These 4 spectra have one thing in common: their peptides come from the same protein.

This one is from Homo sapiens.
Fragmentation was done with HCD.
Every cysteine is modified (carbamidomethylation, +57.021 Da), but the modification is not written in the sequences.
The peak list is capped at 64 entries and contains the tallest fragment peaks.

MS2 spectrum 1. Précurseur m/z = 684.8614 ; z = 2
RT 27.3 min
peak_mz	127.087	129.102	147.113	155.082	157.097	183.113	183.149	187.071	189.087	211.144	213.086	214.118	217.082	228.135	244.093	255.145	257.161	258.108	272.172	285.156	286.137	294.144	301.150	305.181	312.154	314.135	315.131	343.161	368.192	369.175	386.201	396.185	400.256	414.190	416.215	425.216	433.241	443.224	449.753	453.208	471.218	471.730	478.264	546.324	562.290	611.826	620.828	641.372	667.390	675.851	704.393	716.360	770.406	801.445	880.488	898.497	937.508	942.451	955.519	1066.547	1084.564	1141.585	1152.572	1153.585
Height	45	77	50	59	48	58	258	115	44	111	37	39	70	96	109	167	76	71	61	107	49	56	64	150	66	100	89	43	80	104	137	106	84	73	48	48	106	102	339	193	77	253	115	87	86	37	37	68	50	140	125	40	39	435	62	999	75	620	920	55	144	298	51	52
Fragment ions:
898.497  y9
955.519  y10
801.445  y8
449.753  y9^2+
1141.585  y12
453.208  b6-H2O
305.181  y3
1084.564  y11
675.851  p-H2O^2+
704.393  y7
478.264  y10^2+
187.071  internal-GE
244.093  internal-GEG
285.156  b4
433.241  y4
396.185  b5-H2O
443.224  a6
228.135  b3
546.324  y5
562.290  y12-H2O^2+
471.218  b6
129.102  y1-H2O
257.161  a4
937.508  y10-H2O
880.488  y9-H2O
155.082  internal-GP
1066.547  y11-H2O
147.113  y1
286.137  internal-VGE
416.215  y4-NH3
157.097  internal-GV
127.087  internal-GP-CO
343.161  internal-GVGE
214.118  internal-GVG
611.826  y13-H2O^2+
620.828  y13^2+
Potential peptides:
1) AGVGEGPPGTLQGTK (99%)

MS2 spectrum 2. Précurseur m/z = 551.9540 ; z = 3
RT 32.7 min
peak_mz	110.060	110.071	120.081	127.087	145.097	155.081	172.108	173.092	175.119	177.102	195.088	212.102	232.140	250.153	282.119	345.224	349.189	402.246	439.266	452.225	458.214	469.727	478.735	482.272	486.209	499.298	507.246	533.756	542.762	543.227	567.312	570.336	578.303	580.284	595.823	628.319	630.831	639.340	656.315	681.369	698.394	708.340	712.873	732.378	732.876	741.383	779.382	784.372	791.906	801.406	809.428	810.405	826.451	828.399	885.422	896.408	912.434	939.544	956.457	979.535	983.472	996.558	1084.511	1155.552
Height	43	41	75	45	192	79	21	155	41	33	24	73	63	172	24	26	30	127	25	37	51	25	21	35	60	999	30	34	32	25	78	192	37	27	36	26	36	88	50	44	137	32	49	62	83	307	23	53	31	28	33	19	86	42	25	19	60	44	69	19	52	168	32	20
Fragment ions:
499.298  y5
741.383  y15^2+
145.097  a2
570.336  y6
250.153  y5^2+
996.558  y10
173.092  b2
698.394  y7
402.246  y4
639.340  y13^2+
826.451  y8
732.876  y15-NH3^2+
155.081  b2-H2O
567.312  y11^2+
120.081  imm. F
212.102  b3-H2O
956.457  b10
232.140  y2
732.378  y15-H2O^2+
712.873  y14^2+
681.369  y7-NH3
939.544  y9
828.399  b9
175.119  y1
110.071  imm. H
630.831  y13-NH3^2+
595.823  y12^2+
482.272  y5-NH3
533.756  b11-H2O^2+
809.428  y8-NH3
542.762  b11^2+
1084.511  b11
791.906  y16^2+
345.224  y3
469.727  b10-H2O^2+
282.119  internal-SGH
195.088  internal-GH
478.735  b10^2+
1155.552  b12
979.535  y10-NH3
Potential peptides:
1) ATGFSGHGLQQAPGIGR (99%)

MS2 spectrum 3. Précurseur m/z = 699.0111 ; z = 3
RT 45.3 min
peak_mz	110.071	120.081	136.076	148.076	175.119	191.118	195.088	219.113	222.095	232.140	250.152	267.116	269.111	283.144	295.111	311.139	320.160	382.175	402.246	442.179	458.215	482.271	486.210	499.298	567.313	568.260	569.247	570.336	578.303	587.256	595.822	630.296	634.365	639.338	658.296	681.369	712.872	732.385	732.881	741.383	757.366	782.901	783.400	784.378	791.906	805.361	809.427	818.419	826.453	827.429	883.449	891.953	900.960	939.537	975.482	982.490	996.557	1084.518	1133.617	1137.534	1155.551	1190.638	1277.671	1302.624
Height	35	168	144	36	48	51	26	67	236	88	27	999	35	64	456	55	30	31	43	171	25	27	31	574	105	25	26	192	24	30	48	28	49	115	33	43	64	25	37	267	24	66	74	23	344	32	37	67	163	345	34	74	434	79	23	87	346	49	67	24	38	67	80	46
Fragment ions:
267.116  a2
499.298  y5
295.111  b2
900.960  y18^2+
996.557  y10
827.429  y17^2+
791.906  y16^2+
741.383  y15^2+
570.336  y6
442.179  b3
120.081  imm. F
826.453  y8
136.076  imm. Y
639.338  y13^2+
567.313  y11^2+
232.140  y2
982.490  y19^2+
1277.671  y13
939.537  y9
783.400  y16-NH3^2+
891.953  y18-H2O^2+
818.419  y17-H2O^2+
1133.617  y11
219.113  internal-FA
1190.638  y12
782.901  y16-H2O^2+
283.144  internal-YF-CO
712.872  y14^2+
311.139  internal-YF
191.118  internal-FA-CO
175.119  y1
595.822  y12^2+
681.369  y7-NH3
402.246  y4
809.427  y8-NH3
732.881  y15-H2O^2+ 13C
110.071  imm. H
382.175  internal-YFA
320.160  internal-FAT
250.152  y5^2+
482.271  y5-NH3
195.088  internal-GH
732.385  y15-H2O^2+
Potential peptides:
1) MYFATGFSGHGLQQAPGIGR (99%)

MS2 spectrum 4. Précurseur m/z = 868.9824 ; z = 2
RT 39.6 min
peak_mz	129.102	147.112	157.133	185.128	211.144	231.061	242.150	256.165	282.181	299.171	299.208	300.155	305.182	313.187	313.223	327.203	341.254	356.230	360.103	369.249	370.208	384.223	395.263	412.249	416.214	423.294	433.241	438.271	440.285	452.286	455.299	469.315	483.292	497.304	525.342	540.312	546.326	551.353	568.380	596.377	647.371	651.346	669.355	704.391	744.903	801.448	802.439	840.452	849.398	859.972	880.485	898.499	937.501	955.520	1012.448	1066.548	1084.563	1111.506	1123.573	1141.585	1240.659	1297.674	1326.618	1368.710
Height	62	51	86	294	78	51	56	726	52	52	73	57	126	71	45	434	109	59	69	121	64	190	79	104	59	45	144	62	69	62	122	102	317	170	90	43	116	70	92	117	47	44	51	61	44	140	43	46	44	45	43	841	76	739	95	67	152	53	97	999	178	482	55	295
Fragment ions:
1141.585  y12
898.499  y9
955.520  y10
256.165  b3
1297.674  y14
327.203  internal-AALA
1368.710  y15
185.128  b2
1240.659  y13
497.304  b6
1084.563  y11
433.241  y4
801.448  y8
305.182  y3
369.249  b4
596.377  b7
546.326  y5
341.254  a4
469.315  a6
1123.573  y12-H2O
568.380  a7
157.133  a2
937.501  y10-H2O
313.187  internal-ALAG
440.285  b5
1066.548  y11-H2O
129.102  y1-H2O
704.391  y7
416.214  y4-NH3
242.150  internal-LQ
299.171  internal-LQG
147.112  y1
647.371  y6
859.972  p-H2O^2+
880.485  y9-H2O
Potential peptides:
1) IAALAGVGEGPPGTLQGTK (99%)

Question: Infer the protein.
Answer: FAD-dependent oxidoreductase domain-containing protein 1 (FOXRED1, Q96CU9).

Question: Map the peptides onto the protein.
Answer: IAALAGVGEGPPGTLQGTK (298-316), AGVGEGPPGTLQGTK (302-316), MYFATGFSGHGLQQAPGIGR (431-450), ATGFSGHGLQQAPGIGR (434-450).

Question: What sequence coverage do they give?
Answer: 39 of its 486 residues (8%).